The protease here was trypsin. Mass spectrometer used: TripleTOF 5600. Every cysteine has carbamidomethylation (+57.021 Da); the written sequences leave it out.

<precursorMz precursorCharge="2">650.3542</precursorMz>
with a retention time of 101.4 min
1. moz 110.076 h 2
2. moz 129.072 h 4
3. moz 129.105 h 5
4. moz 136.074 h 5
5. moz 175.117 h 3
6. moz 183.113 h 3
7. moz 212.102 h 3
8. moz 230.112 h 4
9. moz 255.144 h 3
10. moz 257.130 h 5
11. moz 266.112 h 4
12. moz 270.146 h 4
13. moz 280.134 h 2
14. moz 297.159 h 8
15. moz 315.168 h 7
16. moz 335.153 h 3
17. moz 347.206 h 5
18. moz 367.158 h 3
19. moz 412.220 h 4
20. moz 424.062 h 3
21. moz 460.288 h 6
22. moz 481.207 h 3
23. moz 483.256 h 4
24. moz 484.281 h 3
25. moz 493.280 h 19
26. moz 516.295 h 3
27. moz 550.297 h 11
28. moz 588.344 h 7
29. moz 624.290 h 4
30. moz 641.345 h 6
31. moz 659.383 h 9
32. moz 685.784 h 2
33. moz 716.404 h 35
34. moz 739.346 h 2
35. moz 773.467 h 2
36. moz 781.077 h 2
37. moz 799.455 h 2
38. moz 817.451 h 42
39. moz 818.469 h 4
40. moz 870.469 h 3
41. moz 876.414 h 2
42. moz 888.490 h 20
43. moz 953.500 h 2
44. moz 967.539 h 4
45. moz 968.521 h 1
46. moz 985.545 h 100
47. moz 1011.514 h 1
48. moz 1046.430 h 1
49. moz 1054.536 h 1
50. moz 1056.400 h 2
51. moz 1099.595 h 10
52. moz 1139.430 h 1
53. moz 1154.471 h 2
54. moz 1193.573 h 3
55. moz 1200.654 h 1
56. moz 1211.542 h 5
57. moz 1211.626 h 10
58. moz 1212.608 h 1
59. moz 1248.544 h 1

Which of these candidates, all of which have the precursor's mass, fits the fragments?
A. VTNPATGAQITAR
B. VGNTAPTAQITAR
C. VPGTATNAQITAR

VTNPATGAQITAR, listed as A. The counts of b and y ions that match are 18 for A, 8 for B and 8 for C.

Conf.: 0.99
Labelled peaks: 175.12 y1 | 183.11 b2-H2O | 212.10 NP internal | 230.11 ATG internal | 270.15 PAT internal | 297.16 b3-H2O | 315.17 b3 | 347.21 y3 | 412.22 b4 | 460.29 y4 | 483.26 b5 | 493.28 y10++ | 550.30 y11++ | 588.34 y5 | 624.29 b7-NH3 | 641.35 p-H2O++ | 659.38 y6 | 716.40 y7 | 799.46 y8-H2O | 817.45 y8 | 870.47 y9-H2O | 888.49 y9 | 953.50 b10 | 967.54 y10-H2O | 968.52 y10-NH3 | 985.55 y10 | 1054.54 b11 | 1099.60 y11 | 1200.65 y12